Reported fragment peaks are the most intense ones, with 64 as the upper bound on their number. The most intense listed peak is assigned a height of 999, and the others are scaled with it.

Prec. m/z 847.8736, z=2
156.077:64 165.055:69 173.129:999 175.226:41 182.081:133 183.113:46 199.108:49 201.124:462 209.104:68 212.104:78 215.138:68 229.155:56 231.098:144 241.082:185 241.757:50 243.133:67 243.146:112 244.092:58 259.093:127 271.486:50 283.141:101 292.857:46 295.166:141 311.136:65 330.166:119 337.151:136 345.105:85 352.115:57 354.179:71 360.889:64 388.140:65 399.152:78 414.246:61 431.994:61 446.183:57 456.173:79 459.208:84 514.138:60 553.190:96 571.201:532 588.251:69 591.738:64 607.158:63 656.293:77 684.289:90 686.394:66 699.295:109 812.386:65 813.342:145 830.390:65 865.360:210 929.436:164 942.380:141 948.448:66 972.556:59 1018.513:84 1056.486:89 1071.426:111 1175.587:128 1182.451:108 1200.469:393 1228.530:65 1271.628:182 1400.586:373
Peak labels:
y1+ 182.081
y2+ 295.166
y8+ 865.360
b2+ 201.124
b3+ 330.166
b4+ 459.208
b5+ 588.251
b7+ 830.390
b9+ 1056.486
b11+ 1228.530
b13+ 1400.586
b2-H2O+ 183.113
b6-H2O+ 684.289
b7-H2O+ 812.386
a2+ 173.129
internal GDGD 345.105
internal PEGD 399.152
internal PEGDG 456.173
internal PEGDGD 571.201
Proposed sequence: SIEEENKPEGDGDIY
Estimated confidence: 99%
PTMs: none
Explained intensity: 47%
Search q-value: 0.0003
From protein: U5 small nuclear ribonucleoprotein 200 kDa helicase (snrp-200, Q9U2G0)
Residues: 178-192

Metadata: organism=Caenorhabditis elegans. Sample details: strain: syp-4::ha(ie29); gfp::cosa-1(meIs8); genotype: HA-tagged SYP-4, GFP-tagged COSA-1; material: meiotic nuclei from germline; time: young adult (48 hours after L1); medium: peptone-enriched nematode growth medium with E. coli OP50; treatment: bait: anti-HA antibody (SYP-4::HA); extract: anti-HA immunoprecipitation, in-gel digestion. Digestion was done with chymotrypsin.